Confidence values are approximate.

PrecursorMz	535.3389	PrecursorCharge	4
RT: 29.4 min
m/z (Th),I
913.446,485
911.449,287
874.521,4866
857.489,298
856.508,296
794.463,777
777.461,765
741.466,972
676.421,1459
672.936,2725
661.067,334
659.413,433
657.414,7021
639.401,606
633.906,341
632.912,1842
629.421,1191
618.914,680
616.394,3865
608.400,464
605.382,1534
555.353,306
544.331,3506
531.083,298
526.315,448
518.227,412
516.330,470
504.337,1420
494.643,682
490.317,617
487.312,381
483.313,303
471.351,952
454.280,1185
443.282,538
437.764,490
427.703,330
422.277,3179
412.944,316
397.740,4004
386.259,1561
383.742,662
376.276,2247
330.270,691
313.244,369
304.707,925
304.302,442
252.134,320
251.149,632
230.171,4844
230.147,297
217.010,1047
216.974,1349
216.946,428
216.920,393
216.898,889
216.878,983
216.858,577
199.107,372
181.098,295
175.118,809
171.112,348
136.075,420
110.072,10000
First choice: [+229.1629]-GVGTLHLK[+229.1629]PTATQK[+229.1629] 99%
Molecular formula: C88[13C]12H171N22[15N]3O25
Share of listed intensity explained: 79%
Bond coverage: 12 of 13
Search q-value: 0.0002
Residues whose order the peaks leave open: G1-V2
Explained peaks: 110.072 (H immonium), 657.414 (b(5)), 874.521 (y(6)), 230.171 (whole tag), 397.740 (b(6)^2), 616.394 (y(7)^2), 544.331 (b(4)), 422.277 (b(8)^3), 672.936 (y(8)^2), 376.276 (y(1)), 632.912 (b(8)^2), 386.259 (b(2)), 605.382 (y(3)), 676.421 (y(4)), 504.337 (y(2)), 629.421 (a(5)), 454.280 (b(7)^2), 741.466 (y(9)^2), 471.351 (internal LK[+229.1629]), 777.461 (y(5)), 494.643 (y(9)^3), 251.149 (internal LH), 639.401 (b(5)-H2O), 443.282 (b(3)), 437.764 (y(6)^2), 526.315 (b(4)-H2O), 487.312 (y(2)-NH3), 199.107 (internal PT), 171.112 (internal PT-CO), 531.083 (precursor-NH3^4), 857.489 (y(6)-NH3), 856.508 (y(6)-H2O), 181.098 (internal PT-H2O)

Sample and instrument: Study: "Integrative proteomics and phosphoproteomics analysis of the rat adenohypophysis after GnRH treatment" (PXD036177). Derived from Rattus norvegicus. Digestion protease: trypsin. Data were collected with HCD fragmentation on Q Exactive HF.